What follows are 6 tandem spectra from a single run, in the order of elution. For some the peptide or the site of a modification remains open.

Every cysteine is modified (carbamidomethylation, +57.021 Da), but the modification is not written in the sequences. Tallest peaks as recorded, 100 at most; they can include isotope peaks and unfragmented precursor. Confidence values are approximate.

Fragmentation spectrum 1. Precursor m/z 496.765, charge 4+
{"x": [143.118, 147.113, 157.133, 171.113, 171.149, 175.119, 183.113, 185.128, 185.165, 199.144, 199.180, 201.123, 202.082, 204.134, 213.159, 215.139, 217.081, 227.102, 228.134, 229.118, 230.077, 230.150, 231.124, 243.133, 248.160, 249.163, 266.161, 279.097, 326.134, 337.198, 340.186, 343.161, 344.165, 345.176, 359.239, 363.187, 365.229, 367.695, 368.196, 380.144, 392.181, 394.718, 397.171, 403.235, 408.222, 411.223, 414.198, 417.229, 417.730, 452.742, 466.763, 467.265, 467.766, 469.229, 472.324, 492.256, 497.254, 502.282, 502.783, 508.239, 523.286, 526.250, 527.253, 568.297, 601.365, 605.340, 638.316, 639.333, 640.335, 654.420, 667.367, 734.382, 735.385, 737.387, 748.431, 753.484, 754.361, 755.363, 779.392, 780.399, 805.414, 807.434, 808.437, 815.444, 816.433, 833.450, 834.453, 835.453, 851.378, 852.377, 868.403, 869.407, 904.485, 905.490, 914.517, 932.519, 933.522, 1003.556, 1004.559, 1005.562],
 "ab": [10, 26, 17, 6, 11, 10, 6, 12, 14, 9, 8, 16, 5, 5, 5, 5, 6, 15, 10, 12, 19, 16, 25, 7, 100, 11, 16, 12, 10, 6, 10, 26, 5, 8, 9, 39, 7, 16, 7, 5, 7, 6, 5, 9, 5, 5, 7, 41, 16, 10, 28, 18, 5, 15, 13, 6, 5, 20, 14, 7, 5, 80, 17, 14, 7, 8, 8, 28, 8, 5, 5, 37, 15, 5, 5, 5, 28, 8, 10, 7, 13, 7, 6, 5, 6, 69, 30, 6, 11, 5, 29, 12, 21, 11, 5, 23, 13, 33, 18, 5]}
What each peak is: 147.113 (y1+), 248.160 (y2+), 363.187 (y3+), 526.250 (y4+), 639.333 (y5+), 754.361 (y6+), 868.403 (y7+), 266.161 (b2+), 492.256 (b4+), 605.340 (b5+), 833.450 (b7+), 417.229 (b7++), 932.519 (b8+), 466.763 (b8++), 1003.556 (b9+), 502.282 (b9++), 230.150 (y2-H2O+), 345.176 (y3-H2O+), 508.239 (y4-H2O+), 851.378 (y7-NH3+), 815.444 (b7-H2O+), 408.222 (b7-H2O++), 914.517 (b8-H2O+), 143.118 (int(VA-CO)), 157.133 (int(AI-CO)), 171.113 (int(VA)), 185.128 (int(AI)), 185.165 (int(IV-CO)), 201.123 (int(ID-CO)), 202.082 (int(ND-CO)), 213.159 (int(IV)), 215.139 (int(EI-CO)), 217.081 (int(DT)), 227.102 (int(PE)), 228.134 (int(IN)), 229.118 (int(ID)), 230.077 (int(ND)), 243.133 (int(EI)), 279.097 (int(YD)), 340.186 (int(PEI)), 343.161 (int(IND)), 380.144 (int(YDT)), 392.181 (int(DLY)), 414.198 (int(AIND)), 568.297 (int(PEIDI)), 667.367 (int(PEIDIV)), 249.163 (y2+ iso1), 344.165 (int(IND) iso1), 417.730 (b7++ iso1), 467.265 (b8++ iso1), 467.766 (b8++ iso2), 502.783 (b9++ iso1), 527.253 (y4+ iso1), 640.335 (y5+ iso1), 755.363 (y6+ iso1), 834.453 (b7+ iso1), 835.453 (b7+ iso2), 852.377 (y7-NH3+ iso1), 869.407 (y7+ iso1), 933.522 (b8+ iso1), 1004.559 (b9+ iso1), 1005.562 (b9+ iso2)
What it could be: {"KHPEIDIVAINDLYDTK": "99%"}

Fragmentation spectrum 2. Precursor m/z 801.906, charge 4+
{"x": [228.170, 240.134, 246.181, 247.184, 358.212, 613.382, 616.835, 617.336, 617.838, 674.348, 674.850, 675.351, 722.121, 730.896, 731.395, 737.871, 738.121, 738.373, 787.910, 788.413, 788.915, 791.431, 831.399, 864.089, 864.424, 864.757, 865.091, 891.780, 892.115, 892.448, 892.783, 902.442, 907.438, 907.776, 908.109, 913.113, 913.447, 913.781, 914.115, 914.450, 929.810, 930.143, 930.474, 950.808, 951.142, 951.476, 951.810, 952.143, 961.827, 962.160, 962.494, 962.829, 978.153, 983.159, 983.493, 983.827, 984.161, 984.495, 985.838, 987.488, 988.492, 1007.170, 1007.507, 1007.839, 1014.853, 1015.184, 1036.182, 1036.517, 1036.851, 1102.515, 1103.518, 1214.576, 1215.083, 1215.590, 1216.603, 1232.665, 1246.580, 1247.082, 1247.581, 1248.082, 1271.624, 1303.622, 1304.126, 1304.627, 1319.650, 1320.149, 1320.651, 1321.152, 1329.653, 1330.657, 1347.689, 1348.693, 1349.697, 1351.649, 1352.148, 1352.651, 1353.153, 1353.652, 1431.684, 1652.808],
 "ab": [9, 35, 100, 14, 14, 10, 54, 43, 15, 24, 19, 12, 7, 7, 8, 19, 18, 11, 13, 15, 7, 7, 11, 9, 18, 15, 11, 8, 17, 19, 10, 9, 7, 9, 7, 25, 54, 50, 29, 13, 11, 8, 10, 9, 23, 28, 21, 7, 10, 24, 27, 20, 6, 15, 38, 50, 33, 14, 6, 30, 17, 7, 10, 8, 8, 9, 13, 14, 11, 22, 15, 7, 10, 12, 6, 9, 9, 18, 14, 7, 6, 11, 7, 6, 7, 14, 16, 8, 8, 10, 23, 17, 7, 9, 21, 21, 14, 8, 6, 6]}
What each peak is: 246.181 (y2+), 791.431 (y7+), 1232.665 (y11+), 616.835 (y11++), 1347.689 (y12+), 674.348 (y12++), 730.896 (y13++), 787.910 (y14++), 902.442 (y16++), 864.089 (y23+++), 913.113 (y24+++), 950.808 (y25+++), 983.159 (y26+++), 228.170 (y2-H2O+), 1330.657 (y12-NH3+), 240.134 (b3-H2O+), 358.212 (int(PLF)), 613.382 (int(PLFVR)), 247.184 (y2+ iso1), 617.336 (y11++ iso1), 617.838 (y11++ iso2), 674.850 (y12++ iso1), 675.351 (y12++ iso2), 731.395 (y13++ iso1), 788.413 (y14++ iso1), 788.915 (y14++ iso2), 864.424 (y23+++ iso1), 864.757 (y23+++ iso2), 865.091 (y23+++ iso3), 913.447 (y24+++ iso1), 913.781 (y24+++ iso2), 914.115 (y24+++ iso3), 951.142 (y25+++ iso1), 951.476 (y25+++ iso2), 951.810 (y25+++ iso3), 983.493 (y26+++ iso1), 983.827 (y26+++ iso2), 984.161 (y26+++ iso3), 1348.693 (y12+ iso1), 1349.697 (y12+ iso2)
What it could be: {"VSAPLFVRPETGM(ox)NDNLN(deam)GVERPVSFDVK": "95%"}

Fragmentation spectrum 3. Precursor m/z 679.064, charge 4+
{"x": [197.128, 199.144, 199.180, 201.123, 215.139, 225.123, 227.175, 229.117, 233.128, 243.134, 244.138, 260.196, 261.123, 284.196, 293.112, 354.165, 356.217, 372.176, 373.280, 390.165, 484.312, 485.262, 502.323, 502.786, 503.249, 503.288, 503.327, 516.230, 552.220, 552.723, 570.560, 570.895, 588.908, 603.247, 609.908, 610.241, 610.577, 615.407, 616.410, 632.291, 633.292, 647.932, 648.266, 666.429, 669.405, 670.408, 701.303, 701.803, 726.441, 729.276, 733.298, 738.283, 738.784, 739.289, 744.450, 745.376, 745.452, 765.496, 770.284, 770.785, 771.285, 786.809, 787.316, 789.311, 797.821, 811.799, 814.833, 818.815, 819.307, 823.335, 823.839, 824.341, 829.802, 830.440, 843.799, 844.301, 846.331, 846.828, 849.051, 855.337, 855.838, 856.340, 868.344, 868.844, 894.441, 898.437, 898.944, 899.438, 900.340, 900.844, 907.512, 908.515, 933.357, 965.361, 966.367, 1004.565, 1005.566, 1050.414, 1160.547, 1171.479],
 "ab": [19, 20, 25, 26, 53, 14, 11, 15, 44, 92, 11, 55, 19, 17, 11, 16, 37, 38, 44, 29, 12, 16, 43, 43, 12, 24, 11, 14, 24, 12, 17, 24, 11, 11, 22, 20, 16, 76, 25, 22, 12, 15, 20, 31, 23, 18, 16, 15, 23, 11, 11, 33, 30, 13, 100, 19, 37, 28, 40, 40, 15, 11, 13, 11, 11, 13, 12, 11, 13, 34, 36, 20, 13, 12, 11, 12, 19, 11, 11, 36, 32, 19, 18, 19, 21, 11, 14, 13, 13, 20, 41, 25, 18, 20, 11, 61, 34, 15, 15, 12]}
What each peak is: 260.196 (y2+), 373.280 (y3+), 502.323 (y4+), 615.407 (y5+), 744.450 (y6+), 907.512 (y7+), 1004.565 (y8+), 502.786 (y8++), 284.196 (b3+), 733.298 (b12++), 797.821 (b13++), 855.337 (b14++), 484.312 (y4-H2O+), 726.441 (y6-H2O+), 823.335 (b7-H2O+), 789.311 (b13-NH3++), 846.331 (b14-H2O++), 354.165 (int(ELE-H2O)), 356.217 (int(LEL)), 372.176 (int(ELE)), 390.165 (int(PYE)), 485.262 (int(ELEL)), 503.249 (int(PYEL)), 632.291 (int(PYELE)), 745.376 (int(PYELEL)), 503.288 (y8++ iso1), 616.410 (y5+ iso1), 633.292 (int(PYELE) iso1), 745.452 (y6+ iso1), 824.341 (b7-H2O+ iso1), 846.828 (b14-H2O++ iso1), 855.838 (b14++ iso1), 856.340 (b14++ iso2), 908.515 (y7+ iso1), 1005.566 (y8+ iso1)
What it could be: {"GILEENFFDM(ox)SKEDPYELELLK + a calcium ion in place of two protons (+37.947 Da) (site open)": "40%"}

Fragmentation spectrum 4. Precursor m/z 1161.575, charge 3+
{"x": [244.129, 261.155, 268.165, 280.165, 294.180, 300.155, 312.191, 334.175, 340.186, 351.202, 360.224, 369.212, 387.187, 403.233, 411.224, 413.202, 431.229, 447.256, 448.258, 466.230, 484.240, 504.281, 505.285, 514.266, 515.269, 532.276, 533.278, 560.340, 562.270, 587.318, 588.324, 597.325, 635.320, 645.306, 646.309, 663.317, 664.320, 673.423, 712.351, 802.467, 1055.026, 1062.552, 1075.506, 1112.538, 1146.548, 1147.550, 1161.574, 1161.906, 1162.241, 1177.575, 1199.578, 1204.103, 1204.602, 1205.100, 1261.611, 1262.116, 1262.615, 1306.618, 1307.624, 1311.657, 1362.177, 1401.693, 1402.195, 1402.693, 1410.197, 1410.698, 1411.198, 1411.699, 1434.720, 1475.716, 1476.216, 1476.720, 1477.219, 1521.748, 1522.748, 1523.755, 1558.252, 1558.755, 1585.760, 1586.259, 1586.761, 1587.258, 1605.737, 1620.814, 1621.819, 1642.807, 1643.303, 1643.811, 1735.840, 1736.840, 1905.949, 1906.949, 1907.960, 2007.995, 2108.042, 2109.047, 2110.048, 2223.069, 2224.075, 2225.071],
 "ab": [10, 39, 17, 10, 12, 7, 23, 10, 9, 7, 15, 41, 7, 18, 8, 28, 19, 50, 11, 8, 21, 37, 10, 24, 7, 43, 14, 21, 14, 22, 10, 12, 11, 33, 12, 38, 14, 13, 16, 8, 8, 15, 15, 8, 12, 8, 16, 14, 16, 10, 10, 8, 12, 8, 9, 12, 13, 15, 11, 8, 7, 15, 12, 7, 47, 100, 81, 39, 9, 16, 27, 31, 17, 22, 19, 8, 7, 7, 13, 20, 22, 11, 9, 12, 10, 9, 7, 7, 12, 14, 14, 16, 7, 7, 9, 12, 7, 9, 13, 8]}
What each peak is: 261.155 (y2+), 360.224 (y3+), 447.256 (y4+), 560.340 (y5+), 673.423 (y6+), 802.467 (y7+), 1062.552 (y9+), 1177.575 (y10+), 1306.618 (y11+), 1434.720 (y12+), 1521.748 (y13+), 1620.814 (y14+), 1735.840 (y15+), 1905.949 (y17+), 2108.042 (y19+), 2223.069 (y20+), 1204.103 (y22++), 1261.611 (y23++), 1410.197 (y26++), 1585.760 (y29++), 312.191 (b3+), 369.212 (b4+), 532.276 (b5+), 663.317 (b6+), 1075.506 (b10+), 1146.548 (b11+), 1475.716 (b14+), 244.129 (y2-NH3+), 1401.693 (y26-NH3++), 294.180 (b3-H2O+), 351.202 (b4-H2O+), 514.266 (b5-H2O+), 645.306 (b6-H2O+), 504.281 (a5+), 635.320 (a6+), 268.165 (int(PIG)), 300.155 (int(DAI)), 334.175 (int(IGY)), 387.187 (int(TVDA)), 413.202 (int(PTVD)), 431.229 (int(PIGY)), 484.240 (int(PTVDA)), 562.270 (int(PIGYM)), 597.325 (int(PTVDAI)), 448.258 (y4+ iso1), 505.285 (a5+ iso1), 515.269 (b5-H2O+ iso1), 533.278 (b5+ iso1), 646.309 (b6-H2O+ iso1), 664.320 (b6+ iso1), 1147.550 (b11+ iso1), 1204.602 (y22++ iso1), 1205.100 (y22++ iso2), 1262.116 (y23++ iso1), 1262.615 (y23++ iso2), 1307.624 (y11+ iso1), 1402.195 (y26-NH3++ iso1), 1402.693 (y26-NH3++ iso2), 1410.698 (y26++ iso1), 1411.198 (y26++ iso2), 1411.699 (y26++ iso3), 1476.720 (b14+ iso1), 1522.748 (y13+ iso1), 1523.755 (y13+ iso2), 1586.259 (y29++ iso1), 1586.761 (y29++ iso2), 1587.258 (y29++ iso3), 1621.819 (y14+ iso1), 1736.840 (y15+ iso1), 1906.949 (y17+ iso1), 1907.960 (y17+ iso2), 2109.047 (y19+ iso1), 2110.048 (y19+ iso2), 2224.075 (y20+ iso1), 2225.071 (y20+ iso2)
What it could be: {"TPIGYMPTVDAIDTTGLDVSKEDMEELLSVNK picked at isotope +1": "99%"}

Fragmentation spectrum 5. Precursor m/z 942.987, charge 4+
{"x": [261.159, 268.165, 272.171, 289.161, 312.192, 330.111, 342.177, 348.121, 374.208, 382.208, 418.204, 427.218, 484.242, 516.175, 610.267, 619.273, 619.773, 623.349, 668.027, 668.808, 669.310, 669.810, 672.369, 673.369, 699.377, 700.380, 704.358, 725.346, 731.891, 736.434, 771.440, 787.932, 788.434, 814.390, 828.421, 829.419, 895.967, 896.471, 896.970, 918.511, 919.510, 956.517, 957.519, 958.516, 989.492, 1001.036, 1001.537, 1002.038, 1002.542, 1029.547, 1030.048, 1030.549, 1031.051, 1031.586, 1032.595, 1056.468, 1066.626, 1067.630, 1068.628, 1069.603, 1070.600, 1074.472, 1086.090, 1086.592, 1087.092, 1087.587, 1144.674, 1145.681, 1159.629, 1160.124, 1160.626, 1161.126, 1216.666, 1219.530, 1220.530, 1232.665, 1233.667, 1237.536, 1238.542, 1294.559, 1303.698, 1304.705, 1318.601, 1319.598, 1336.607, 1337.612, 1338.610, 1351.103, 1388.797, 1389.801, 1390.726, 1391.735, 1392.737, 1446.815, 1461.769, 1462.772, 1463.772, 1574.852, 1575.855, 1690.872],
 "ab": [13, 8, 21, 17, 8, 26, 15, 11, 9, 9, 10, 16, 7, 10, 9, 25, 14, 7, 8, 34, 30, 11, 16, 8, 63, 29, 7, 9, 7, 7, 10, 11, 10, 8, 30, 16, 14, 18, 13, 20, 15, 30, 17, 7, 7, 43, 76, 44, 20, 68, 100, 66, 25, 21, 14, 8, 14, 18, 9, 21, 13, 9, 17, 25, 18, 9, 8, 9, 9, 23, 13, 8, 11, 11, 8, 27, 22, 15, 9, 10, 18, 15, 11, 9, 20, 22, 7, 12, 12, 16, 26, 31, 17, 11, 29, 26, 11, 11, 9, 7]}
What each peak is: 289.161 (y2+), 418.204 (y3+), 699.377 (y6+), 828.421 (y7+), 956.517 (y8+), 1069.603 (y9+), 1232.665 (y10+), 1303.698 (y11+), 1390.726 (y12+), 1461.769 (y13+), 1574.852 (y14+), 787.932 (y14++), 895.967 (y16++), 1001.036 (y18++), 1029.547 (y19++), 1086.090 (y20++), 1159.629 (y21++), 1074.472 (b10+), 1237.536 (b11+), 619.273 (b11++), 1336.607 (b12+), 668.808 (b12++), 725.346 (b13++), 516.175 (b5-H2O+), 1056.468 (b10-H2O+), 1219.530 (b11-H2O+), 610.267 (b11-H2O++), 1318.601 (b12-H2O+), 261.159 (int(IF)), 268.165 (int(LGP)), 312.192 (int(PLT)), 374.208 (int(PLY)), 427.218 (int(PLTD)), 619.773 (b11++ iso1), 669.310 (b12++ iso1), 669.810 (b12++ iso2), 700.380 (y6+ iso1), 788.434 (y14++ iso1), 829.419 (y7+ iso1), 896.471 (y16++ iso1), 896.970 (y16++ iso2), 957.519 (y8+ iso1), 958.516 (y8+ iso2), 1001.537 (y18++ iso1), 1002.038 (y18++ iso2), 1002.542 (y18++ iso3), 1030.048 (y19++ iso1), 1030.549 (y19++ iso2), 1031.051 (y19++ iso3), 1070.600 (y9+ iso1), 1086.592 (y20++ iso1), 1087.092 (y20++ iso2), 1087.587 (y20++ iso3), 1160.124 (y21++ iso1), 1160.626 (y21++ iso2), 1161.126 (y21++ iso3), 1220.530 (b11-H2O+ iso1), 1233.667 (y10+ iso1), 1238.542 (b11+ iso1), 1304.705 (y11+ iso1), 1319.598 (b12-H2O+ iso1), 1337.612 (b12+ iso1), 1338.610 (b12+ iso2), 1391.735 (y12+ iso1), 1392.737 (y12+ iso2), 1462.772 (y13+ iso1), 1463.772 (y13+ iso2), 1575.855 (y14+ iso1)
What it could be: {"EAMSDSDKPLYVIFLGPLTDLASAYLKEPAIENR picked at isotope +2": "99%"}

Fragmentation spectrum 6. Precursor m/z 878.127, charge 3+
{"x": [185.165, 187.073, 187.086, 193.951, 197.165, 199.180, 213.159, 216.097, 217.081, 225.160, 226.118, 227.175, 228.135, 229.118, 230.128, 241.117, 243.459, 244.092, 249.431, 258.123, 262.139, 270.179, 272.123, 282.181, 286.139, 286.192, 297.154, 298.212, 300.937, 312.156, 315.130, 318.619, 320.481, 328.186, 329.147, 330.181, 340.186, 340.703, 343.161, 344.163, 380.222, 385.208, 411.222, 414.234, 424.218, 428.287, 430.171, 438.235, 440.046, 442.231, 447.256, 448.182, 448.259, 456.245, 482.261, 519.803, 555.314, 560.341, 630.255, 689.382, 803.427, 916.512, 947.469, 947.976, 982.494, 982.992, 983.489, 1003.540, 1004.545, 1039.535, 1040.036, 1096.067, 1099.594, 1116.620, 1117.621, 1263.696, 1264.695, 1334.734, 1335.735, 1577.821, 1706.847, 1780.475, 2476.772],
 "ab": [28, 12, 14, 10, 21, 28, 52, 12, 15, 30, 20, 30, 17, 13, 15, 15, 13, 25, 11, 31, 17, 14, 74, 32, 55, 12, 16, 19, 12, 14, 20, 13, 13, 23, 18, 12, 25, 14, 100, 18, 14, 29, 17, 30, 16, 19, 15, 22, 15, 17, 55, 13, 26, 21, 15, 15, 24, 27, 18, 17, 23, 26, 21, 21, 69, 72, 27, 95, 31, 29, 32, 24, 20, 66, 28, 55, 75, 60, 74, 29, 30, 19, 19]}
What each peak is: 262.139 (y2+), 447.256 (y4+), 560.341 (y5+), 689.382 (y6+), 803.427 (y7+), 916.512 (y8+), 1003.540 (y9+), 1116.620 (y10+), 1263.696 (y11+), 1334.734 (y12+), 1577.821 (y14+), 1706.847 (y15+), 982.494 (y17++), 228.135 (b3+), 343.161 (b4+), 442.231 (b5+), 555.314 (b6+), 1099.594 (y10-NH3+), 424.218 (b5-H2O+), 414.234 (a5+), 272.123 (int(GDV)), 286.139 (int(LGD)), 298.212 (int(LIA)), 315.130 (int(NEA)), 328.186 (int(DVL)), 385.208 (int(LGDV)), 430.171 (int(WEN)), 344.163 (b4+ iso1), 448.259 (y4+ iso1), 982.992 (y17++ iso1), 983.489 (y17++ iso2), 1004.545 (y9+ iso1), 1117.621 (y10+ iso1), 1264.695 (y11+ iso1), 1335.735 (y12+ iso1)
What it could be: {"GLGDVLIAWENEAFLSLNELGKDK picked at isotope +1": "85%", "GLGDVLIAWEN(deam)EAFLSLNELGKDK": "15%"}
The 1 Da shift has two readings: isotope or deamidation.

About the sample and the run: A cellulose-degrading, methane-producing microbial consortium (SEM1b) enriched from a biogas reactor was grown on spruce cellulose and sampled over its life cycle at eight time points in triplicate flasks. Metaproteomics, with metatranscriptomics and metabolomics, was used to estimate absolute protein and RNA levels and protein-to-RNA ratios per population over time. The sample: organism: SEM1b microbial consortium (Ruminiclostridium thermocellum, Coprothermobacter proteolyticus, Methanothermobacter thermautotrophicus and others); material: cells from culture; medium: spruce cellulose medium; time: 13 h. Digestion was done with trypsin. Data were collected with HCD fragmentation on Q Exactive.